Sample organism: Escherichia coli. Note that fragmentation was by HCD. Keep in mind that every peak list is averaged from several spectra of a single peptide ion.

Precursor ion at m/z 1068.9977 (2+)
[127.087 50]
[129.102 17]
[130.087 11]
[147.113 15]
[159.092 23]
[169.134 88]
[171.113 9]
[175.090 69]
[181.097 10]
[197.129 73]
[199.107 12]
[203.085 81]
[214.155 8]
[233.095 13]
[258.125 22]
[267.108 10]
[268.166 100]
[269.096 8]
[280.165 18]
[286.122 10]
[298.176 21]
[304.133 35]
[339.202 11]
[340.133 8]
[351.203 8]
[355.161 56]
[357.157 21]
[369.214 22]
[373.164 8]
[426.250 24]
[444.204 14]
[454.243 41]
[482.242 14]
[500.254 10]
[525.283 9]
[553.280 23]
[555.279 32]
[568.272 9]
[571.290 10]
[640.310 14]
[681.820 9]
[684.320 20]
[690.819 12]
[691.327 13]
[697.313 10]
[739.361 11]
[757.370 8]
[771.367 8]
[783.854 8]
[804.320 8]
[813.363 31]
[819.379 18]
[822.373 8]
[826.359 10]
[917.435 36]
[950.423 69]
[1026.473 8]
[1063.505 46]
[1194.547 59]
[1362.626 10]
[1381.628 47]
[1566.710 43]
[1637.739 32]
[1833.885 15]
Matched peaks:
y1 +K 147.113
y2 +Y[+44.9851] 355.161
y4 +TV 555.279
y5 +E 684.320
y6 +E 813.363
y7 +H 950.423
y8 +L 1063.505
y9 +M 1194.547
y10++ +W 690.819
y11 +W 1566.710
y11++ 783.854
y12 +A 1637.739
y12++ 819.379
y14++ +PV 917.435
b2 +AM 203.085
b3 +T 304.133
b5 +PV 500.254
b6 +A 571.290
b7 +W 757.370
y1-H2O 129.102
y1-NH3 130.087
y10-H2O 1362.626
b3-H2O 286.122
b5-H2O 482.242
b6-H2O 553.280
b7-H2O 739.361
a2 175.090
internal PV-CO 169.134
internal VA 171.113
internal TP-H2O 181.097
internal PV 197.129
internal TP 199.107
internal MT 233.095
internal AW 258.125
internal HE 267.108
internal PVA 268.166
internal TPV-H2O 280.165
internal TPV 298.176
internal TPVA 369.214
internal WW 373.164
internal AWW 444.204
internal PVAW 454.243
internal WMLH 568.272
internal PVAWWM 771.367
immonium W 159.092
y10++ isotope 691.327
Best candidate: AMTPVAWWMLHEETVY[+44.9851]K - confident, 99%
Mods: nitration on Y16; Elemental formula: C98H141N23O27S2; Protein match: Acid stress chaperone HdeB (hdeB, P0AET2); Protein positions: 49-65; Organism: Escherichia coli